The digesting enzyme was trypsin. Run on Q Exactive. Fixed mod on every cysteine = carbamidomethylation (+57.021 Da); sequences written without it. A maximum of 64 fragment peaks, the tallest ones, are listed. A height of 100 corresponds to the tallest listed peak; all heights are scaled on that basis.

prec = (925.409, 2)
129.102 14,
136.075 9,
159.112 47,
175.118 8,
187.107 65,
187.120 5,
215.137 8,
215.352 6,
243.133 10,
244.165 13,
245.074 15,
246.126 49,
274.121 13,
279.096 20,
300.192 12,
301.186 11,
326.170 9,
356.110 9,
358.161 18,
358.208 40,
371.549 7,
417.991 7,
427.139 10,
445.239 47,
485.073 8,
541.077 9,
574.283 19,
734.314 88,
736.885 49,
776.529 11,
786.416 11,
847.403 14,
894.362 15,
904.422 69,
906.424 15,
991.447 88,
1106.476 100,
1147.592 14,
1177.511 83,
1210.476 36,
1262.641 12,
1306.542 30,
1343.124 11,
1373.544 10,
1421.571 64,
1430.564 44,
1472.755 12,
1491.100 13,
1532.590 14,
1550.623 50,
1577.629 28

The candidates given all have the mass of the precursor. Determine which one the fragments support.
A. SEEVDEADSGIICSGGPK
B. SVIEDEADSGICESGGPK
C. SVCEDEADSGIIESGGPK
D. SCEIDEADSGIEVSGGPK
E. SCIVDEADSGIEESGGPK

It's B: SVIEDEADSGICESGGPK. For the b and y ions, the match counts are 4 for A, 16 for B, 6 for C, 4 for D and 5 for E.

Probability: 99%
Ions assigned: y1-H2O = 129.102, a2 = 159.112, b2 = 187.107, int IE-CO = 215.137, int IE = 243.133, y2 = 244.165, int ED = 245.074, int IC-CO = 246.126, int IC = 274.121, b3 = 300.192, y3 = 301.186, int IED = 358.161, y4 = 358.208, y5 = 445.239, y6 = 574.283, y7 = 734.314, y8 = 847.403, y9 = 904.422, y10 = 991.447, y11 = 1106.476, y12 = 1177.511, y13 = 1306.542, y14 = 1421.571, y15 = 1550.623